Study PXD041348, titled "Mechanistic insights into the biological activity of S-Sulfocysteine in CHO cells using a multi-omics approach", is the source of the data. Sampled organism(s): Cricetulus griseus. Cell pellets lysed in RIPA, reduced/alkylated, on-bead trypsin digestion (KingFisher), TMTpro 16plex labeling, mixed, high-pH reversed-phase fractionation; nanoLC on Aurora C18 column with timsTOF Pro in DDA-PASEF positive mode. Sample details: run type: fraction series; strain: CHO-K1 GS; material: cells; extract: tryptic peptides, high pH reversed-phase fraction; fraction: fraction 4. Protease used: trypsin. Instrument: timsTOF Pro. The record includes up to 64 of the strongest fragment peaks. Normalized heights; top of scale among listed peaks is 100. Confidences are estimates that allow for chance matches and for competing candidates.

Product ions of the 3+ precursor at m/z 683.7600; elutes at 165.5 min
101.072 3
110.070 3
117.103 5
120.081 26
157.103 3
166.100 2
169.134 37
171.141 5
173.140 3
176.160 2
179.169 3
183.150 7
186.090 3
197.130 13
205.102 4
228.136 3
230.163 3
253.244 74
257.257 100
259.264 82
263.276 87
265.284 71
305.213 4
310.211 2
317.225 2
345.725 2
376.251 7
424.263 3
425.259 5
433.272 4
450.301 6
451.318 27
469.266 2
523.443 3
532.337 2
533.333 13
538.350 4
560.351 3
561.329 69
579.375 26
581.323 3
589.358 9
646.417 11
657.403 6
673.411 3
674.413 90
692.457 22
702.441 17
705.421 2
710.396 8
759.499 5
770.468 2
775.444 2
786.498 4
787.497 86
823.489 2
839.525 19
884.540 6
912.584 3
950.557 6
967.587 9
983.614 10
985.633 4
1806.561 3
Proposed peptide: [TMTpro]-AGQLLPVVQFLQK[TMTpro] (prob. 99%)
Formula: C84[13C]14H163N19[15N]4O23; Theoretical neutral mass: 2048.2643 Da; Precursor error: -3.0 ppm; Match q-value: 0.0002; Species: Cricetulus griseus; Stretches of unproven order: none
Assignments:
101.072: Q immonium
120.081: F immonium
305.213: intact tag
310.211: internal LPV
376.251: b1
433.272: b2
451.318: y1
533.333: a3
561.329: b3
579.375: y2
646.417: a4
674.413: b4
692.457: y3
759.499: a5
770.468: b5-NH3
787.497: b5
839.525: y4
884.540: b6
950.557: y5-NH3
967.587: y5
983.614: b7
Likely co-fragmented peptide: [TMTpro]-NLGIPIITVLGDSK[TMTpro]/3 at m/z 683.43, with b2 532.337, y2 538.350, b3 589.358, b4 702.441, y4 710.396, b6 912.584